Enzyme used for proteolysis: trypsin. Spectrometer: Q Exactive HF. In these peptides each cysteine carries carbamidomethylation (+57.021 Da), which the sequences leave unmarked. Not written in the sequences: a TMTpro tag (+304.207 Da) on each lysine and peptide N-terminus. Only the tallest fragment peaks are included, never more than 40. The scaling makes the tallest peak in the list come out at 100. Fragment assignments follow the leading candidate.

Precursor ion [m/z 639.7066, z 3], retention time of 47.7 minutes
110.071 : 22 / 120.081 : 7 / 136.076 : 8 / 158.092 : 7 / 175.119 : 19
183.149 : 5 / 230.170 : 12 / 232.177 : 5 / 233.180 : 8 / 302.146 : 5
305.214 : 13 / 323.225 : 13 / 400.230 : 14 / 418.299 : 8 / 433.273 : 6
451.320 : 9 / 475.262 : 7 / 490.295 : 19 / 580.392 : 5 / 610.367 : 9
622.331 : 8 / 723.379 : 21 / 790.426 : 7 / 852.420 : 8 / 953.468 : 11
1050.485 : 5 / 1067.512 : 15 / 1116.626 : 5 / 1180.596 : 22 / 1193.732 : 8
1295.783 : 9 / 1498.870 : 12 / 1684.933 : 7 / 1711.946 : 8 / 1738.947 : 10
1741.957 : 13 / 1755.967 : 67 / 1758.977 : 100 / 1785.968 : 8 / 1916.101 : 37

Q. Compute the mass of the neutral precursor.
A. Take the m/z, subtract 1.00728, multiply what remains by 3, and you get 1916.098 Da.

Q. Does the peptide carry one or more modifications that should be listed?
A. None.

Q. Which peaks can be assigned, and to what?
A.
y1	175.119
y5	475.262
y6	622.331
y7	723.379
y8	852.420
y9	953.468
y10	1067.512
y11	1180.596
b6	1295.783
y1-17	158.092
y3-17	302.146
y4-18	400.230
y10-17	1050.485
Imm-F	120.081
intact tag	305.214

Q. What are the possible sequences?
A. KLNTETFGVSGR
Conf.: confident

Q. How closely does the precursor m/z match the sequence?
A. The calculated value is m/z 639.7065, and the resulting error is +0.2 ppm.

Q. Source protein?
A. LSM family member 14B (Lsm14b, A0A0G2JZY0), residues 472 to 483.